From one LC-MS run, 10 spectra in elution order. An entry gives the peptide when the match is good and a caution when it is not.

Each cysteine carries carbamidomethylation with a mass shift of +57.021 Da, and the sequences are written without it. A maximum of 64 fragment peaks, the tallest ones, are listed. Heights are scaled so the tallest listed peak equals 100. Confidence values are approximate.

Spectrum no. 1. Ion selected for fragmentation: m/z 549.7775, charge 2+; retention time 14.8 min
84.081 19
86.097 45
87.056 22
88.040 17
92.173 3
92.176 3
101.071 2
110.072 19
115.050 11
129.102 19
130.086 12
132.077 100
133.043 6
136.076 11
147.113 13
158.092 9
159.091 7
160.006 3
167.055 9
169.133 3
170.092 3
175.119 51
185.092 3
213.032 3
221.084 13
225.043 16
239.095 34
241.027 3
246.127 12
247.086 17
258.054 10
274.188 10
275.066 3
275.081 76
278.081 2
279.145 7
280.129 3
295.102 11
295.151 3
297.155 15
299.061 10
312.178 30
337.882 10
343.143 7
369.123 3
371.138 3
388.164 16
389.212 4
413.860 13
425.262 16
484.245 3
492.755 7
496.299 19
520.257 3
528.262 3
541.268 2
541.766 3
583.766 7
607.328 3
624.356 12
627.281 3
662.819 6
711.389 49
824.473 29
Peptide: NCLSQAIHR
Certainty: 99%
Fragment assignments: {"imm(L/I)": 86.097, "a1": 87.056, "imm(Q)": 101.071, "imm(H)": 110.072, "imm(C(cam))": 133.043, "y1-NH3": 158.092, "y1": 175.119, "a2": 247.086, "b2-NH3": 258.054, "b2": 275.081, "y2-NH3": 295.151, "y2": 312.178, "b3-NH3": 371.138, "b3": 388.164, "y3": 425.262, "y8-NH3++": 484.245, "y8++": 492.755, "y4": 496.299, "prec-NH3++": 541.268, "prec-NH3++ iso1": 541.766, "y5-NH3": 607.328, "y5": 624.356, "y6": 711.389, "y7": 824.473}

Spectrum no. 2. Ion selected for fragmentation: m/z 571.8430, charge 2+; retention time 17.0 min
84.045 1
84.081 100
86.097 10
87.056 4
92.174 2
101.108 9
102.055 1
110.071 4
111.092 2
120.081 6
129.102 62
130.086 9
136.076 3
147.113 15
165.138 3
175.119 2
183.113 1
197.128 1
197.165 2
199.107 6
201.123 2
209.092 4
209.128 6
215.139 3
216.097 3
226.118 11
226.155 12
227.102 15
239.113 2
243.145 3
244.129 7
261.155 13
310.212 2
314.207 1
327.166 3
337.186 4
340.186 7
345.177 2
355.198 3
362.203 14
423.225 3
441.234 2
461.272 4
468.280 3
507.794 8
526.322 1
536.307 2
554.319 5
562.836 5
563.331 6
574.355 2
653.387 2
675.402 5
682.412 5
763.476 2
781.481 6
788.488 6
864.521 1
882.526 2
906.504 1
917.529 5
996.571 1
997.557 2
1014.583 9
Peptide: KPEITLVTNK
Certainty: 99%
Fragment assignments: {"imm(E-H2O)": 84.045, "imm(K-NH3)": 84.081, "imm(L/I)": 86.097, "imm(N)": 87.056, "a1": 101.108, "imm(E)": 102.055, "y1-H2O": 129.102, "y1-NH3": 130.086, "y1": 147.113, "b2-NH3": 209.128, "b2": 226.155, "y2-H2O": 243.145, "y2-NH3": 244.129, "y2": 261.155, "int TLV": 314.207, "b3-H2O": 337.186, "int PEI": 340.186, "y3-NH3": 345.177, "b3": 355.198, "y3": 362.203, "int PEIT": 441.234, "y4": 461.272, "b4": 468.280, "y9++": 507.794, "int PEITL": 554.319, "prec-H2O++": 562.836, "prec-NH3++": 563.331, "y5": 574.355, "int PEITLV": 653.387, "y6": 675.402, "b6": 682.412, "b7-H2O": 763.476, "b7": 781.481, "y7": 788.488, "b8-H2O": 864.521, "b8": 882.526, "y8": 917.529, "b9": 996.571, "y9-NH3": 997.557, "y9": 1014.583}

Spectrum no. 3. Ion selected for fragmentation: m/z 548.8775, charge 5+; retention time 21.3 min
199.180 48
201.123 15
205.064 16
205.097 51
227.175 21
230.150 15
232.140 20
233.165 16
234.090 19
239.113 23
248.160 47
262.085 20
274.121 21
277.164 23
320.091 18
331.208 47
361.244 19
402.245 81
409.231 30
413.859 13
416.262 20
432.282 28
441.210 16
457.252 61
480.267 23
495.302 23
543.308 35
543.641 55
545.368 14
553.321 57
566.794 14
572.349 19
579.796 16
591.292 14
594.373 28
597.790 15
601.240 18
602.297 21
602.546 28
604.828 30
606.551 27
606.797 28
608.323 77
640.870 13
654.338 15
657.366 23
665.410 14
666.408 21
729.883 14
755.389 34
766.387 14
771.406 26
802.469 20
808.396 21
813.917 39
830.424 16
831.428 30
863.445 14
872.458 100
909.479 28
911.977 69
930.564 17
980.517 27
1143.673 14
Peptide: GFICTTTHPVGCEHNVKEQIALTK
Certainty: 99%
Fragment assignments: {"b2": 205.097, "y2-H2O": 230.150, "y2": 248.160, "y3": 361.244, "y4": 432.282, "int TTTH": 441.210, "y5": 545.368, "y16+++": 608.323, "y11++": 640.870, "y7": 802.469, "y21+++": 808.396, "y14++": 813.917, "y15++": 863.445, "y16++": 911.977, "y8": 930.564, "y17++": 980.517, "y10": 1143.673}
Probably mixed in: RQPLVAEDAIHQIR (3+), giving y3 416.262, b4 495.302, y4 553.321, b5 594.373, b6 665.410, y5 666.408, b8 909.479

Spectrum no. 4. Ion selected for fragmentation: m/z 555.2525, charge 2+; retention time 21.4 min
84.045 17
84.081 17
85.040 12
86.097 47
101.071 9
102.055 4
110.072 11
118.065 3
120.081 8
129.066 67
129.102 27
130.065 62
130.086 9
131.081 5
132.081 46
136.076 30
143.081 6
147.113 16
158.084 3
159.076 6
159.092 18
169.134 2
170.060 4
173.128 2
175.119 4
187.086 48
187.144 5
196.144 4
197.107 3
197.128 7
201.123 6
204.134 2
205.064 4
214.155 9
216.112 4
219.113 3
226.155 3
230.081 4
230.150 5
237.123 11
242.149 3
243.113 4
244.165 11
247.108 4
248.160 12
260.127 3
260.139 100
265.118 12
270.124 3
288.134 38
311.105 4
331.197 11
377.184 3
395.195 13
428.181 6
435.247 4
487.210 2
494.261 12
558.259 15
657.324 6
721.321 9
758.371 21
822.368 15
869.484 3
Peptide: TWTYYM(+15.99)TK
Certainty: 99%
Fragment assignments: {"imm(K-NH3)": 84.081, "y1-H2O": 129.102, "y1-NH3": 130.086, "imm(Y)": 136.076, "y1": 147.113, "imm(W)": 159.092, "y2-H2O": 230.150, "y2": 248.160, "a2": 260.139, "b2-H2O": 270.124, "b2": 288.134, "y3-CH4SO": 331.197, "y3-H2O": 377.184, "y3": 395.195, "int TYY": 428.181, "y4-CH4SO": 494.261, "y4": 558.259, "y5-CH4SO": 657.324, "y5": 721.321, "y6-CH4SO": 758.371, "y6": 822.368}

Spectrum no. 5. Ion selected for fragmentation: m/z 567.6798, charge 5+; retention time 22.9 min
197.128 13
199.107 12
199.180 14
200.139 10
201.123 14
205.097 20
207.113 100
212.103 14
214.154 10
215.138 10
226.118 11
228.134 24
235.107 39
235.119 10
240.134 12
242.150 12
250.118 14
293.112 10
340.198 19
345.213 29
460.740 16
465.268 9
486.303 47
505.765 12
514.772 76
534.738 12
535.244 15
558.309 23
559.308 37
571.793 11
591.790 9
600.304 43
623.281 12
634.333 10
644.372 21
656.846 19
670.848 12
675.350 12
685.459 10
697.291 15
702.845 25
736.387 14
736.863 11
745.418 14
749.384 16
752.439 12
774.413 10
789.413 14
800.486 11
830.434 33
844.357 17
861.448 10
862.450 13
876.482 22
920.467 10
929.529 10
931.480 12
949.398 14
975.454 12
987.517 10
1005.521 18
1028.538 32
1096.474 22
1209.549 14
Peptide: AYEAENRDFLQGQIGNPTGESAPNKK
Certainty: 99%
Fragment assignments: {"int PT": 199.107, "a2": 207.113, "int NP": 212.103, "int LQ-CO": 214.154, "b2": 235.107, "int LQ": 242.150, "int YE": 293.112, "int PNK": 340.198, "y4": 486.303, "y10-H2O++": 505.765, "y10++": 514.772, "y11++": 571.793, "y12-NH3++": 591.790, "y12++": 600.304, "y6": 644.372, "y13++": 656.846, "y15++": 749.384, "y8": 830.434, "y17-NH3++": 861.448, "y9": 931.480, "b8": 949.398, "y10": 1028.538, "b9": 1096.474, "b10": 1209.549}
Probably mixed in: GFEDLKVPTK (2+), giving b2 205.097, y3 345.213, y6 685.459, b7 789.413, y7 800.486, y8 929.529, b9 987.517

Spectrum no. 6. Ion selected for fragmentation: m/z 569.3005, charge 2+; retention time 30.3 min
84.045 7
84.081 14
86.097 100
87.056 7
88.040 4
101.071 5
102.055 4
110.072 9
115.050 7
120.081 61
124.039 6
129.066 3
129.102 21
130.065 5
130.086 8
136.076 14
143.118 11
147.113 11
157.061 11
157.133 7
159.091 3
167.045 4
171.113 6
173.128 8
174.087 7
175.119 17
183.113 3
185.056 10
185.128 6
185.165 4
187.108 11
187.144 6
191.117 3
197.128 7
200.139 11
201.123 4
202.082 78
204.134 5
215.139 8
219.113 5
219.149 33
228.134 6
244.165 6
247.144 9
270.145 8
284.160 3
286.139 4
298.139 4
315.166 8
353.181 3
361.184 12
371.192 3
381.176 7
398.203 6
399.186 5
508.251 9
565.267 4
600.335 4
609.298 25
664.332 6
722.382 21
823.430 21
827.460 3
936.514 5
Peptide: SNLTLTFGER
Certainty: 99%
Fragment assignments: {"imm(E-H2O)": 84.045, "imm(L/I)": 86.097, "imm(N)": 87.056, "imm(E)": 102.055, "imm(F)": 120.081, "a2": 174.087, "y1": 175.119, "b2-NH3": 185.056, "int LT-CO": 187.144, "int LT-H2O": 197.128, "int NL-CO": 200.139, "b2": 202.082, "int LT": 215.139, "int NL": 228.134, "b3-NH3": 298.139, "b3": 315.166, "y6-NH3++": 353.181, "y3": 361.184, "b4-H2O": 398.203, "b4-NH3": 399.186, "y4": 508.251, "y5": 609.298, "y6": 722.382, "y7": 823.430, "y8": 936.514}

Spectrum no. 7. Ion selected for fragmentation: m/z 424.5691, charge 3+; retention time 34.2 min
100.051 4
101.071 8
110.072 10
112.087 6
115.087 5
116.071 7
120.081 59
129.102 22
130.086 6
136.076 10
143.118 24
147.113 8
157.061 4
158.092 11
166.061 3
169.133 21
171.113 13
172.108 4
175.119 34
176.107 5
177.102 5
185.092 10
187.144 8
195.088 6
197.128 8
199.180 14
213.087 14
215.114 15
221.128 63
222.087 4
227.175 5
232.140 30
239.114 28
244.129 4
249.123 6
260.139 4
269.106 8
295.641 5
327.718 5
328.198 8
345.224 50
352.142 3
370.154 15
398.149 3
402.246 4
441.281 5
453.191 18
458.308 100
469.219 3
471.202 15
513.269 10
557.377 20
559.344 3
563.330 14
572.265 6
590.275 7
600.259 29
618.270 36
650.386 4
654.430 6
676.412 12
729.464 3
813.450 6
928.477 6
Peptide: THMTFPVLLGR
Certainty: 99%
Fragment assignments: {"imm(H)": 110.072, "imm(R-NH3)": 112.087, "imm(F)": 120.081, "int LG-CO": 143.118, "y1-NH3": 158.092, "int PV-CO": 169.133, "int LG": 171.113, "y1": 175.119, "int PV": 197.128, "int LL-CO": 199.180, "y2-NH3": 215.114, "int TF-CO": 221.128, "int LL": 227.175, "y2": 232.140, "b2": 239.114, "int TF": 249.123, "int HM": 269.106, "y6++": 327.718, "y3-NH3": 328.198, "y3": 345.224, "b3-H2O": 352.142, "b3": 370.154, "y4-NH3": 441.281, "b4-H2O": 453.191, "y4": 458.308, "b4": 471.202, "y5": 557.377, "a5": 590.275, "b5-H2O": 600.259, "b5": 618.270, "y6": 654.430}

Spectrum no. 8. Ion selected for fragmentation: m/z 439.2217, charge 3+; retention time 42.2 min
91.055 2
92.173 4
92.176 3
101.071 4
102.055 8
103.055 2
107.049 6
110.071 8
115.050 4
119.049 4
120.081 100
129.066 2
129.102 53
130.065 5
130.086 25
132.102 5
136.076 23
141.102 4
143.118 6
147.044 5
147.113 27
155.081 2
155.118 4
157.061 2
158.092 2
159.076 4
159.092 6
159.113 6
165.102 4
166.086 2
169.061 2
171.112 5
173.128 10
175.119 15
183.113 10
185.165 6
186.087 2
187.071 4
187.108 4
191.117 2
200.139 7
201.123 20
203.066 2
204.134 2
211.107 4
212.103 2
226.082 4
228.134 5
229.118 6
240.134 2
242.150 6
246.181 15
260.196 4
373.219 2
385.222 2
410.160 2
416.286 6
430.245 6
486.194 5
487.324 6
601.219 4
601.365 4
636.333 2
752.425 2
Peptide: VGNMPAWGDALGK
Certainty: 50%
Fragment assignments: {"a2": 129.102, "y1-NH3": 130.086, "y1": 147.113, "imm(W)": 159.092, "y3++": 159.113, "y2-NH3": 187.108, "y2": 204.134, "int ALG": 242.150}

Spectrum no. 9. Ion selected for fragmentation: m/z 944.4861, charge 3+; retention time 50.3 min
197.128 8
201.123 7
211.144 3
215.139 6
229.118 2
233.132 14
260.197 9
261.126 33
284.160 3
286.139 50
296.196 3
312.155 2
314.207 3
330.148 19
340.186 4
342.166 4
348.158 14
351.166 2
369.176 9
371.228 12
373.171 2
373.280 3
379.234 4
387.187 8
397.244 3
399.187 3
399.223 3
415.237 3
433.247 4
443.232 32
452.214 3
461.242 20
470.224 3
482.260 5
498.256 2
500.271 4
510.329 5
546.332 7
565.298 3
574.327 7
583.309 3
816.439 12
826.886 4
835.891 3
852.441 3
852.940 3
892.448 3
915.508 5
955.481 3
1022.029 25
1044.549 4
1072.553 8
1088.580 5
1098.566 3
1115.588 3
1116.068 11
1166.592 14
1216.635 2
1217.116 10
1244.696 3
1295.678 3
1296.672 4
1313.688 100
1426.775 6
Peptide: LGDLTTSTPLECWIRPVGCSNTIIK
Certainty: 99%
Fragment assignments: {"y2": 260.197, "b3": 286.139, "int PLE": 340.186, "a4": 371.228, "y3": 373.280, "int GDLT": 387.187, "b4": 399.223, "b5-H2O": 482.260, "b5": 500.271, "b6-H2O": 583.309, "y14++": 852.441, "y14++ iso1": 852.940, "y8": 892.448, "y17++": 1022.029, "y18++": 1072.553, "y10": 1088.580, "y19++": 1116.068, "y20++": 1166.592, "y21++": 1217.116}
Probably mixed in: M(+15.99)LSLIPTAEVPVTNMVR (2+), giving b2 261.126, b3 348.158, b4 461.242, b5 574.327, y7 816.439, y8 915.508, y9 1044.549, y10 1115.588, y11 1216.635, y12 1313.688, y13 1426.775

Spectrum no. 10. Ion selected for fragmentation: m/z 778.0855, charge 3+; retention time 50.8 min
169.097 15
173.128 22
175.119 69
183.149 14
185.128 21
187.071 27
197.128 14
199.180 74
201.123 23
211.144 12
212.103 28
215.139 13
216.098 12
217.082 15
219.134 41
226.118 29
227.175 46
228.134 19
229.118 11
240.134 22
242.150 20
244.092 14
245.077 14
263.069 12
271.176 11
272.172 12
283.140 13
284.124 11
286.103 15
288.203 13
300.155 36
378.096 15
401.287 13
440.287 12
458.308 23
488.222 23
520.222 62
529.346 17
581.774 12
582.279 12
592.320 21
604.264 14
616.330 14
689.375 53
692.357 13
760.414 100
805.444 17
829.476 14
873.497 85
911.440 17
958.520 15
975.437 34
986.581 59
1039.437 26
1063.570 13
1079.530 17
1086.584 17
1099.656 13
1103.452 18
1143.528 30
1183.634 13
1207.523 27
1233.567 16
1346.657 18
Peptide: LQKLDDGNYDAIILACAGLIR
Certainty: 99%
Fragment assignments: {"y1": 175.119, "b2": 242.150, "y2-NH3": 271.176, "y2": 288.203, "int DAI": 300.155, "y3": 401.287, "y4": 458.308, "y5": 529.346, "b10++": 581.774, "b10++ iso1": 582.279, "y6": 689.375, "y7": 760.414, "y8": 873.497, "y9": 986.581, "y10": 1099.656, "b11": 1233.567, "b12": 1346.657}

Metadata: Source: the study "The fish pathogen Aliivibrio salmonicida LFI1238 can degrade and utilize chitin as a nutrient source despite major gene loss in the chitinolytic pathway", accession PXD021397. Source organism: Aliivibrio salmonicida LFI1238. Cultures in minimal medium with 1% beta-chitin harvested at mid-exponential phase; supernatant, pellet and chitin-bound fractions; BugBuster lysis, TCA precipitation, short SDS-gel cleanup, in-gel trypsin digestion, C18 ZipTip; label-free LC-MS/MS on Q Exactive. Recorded for this sample: strain: LFI1238; medium: minimal medium with 1% beta-chitin as sole carbon source; time: mid-exponential phase. The proteins underwent trypsin digestion. Setup: Q Exactive, HCD.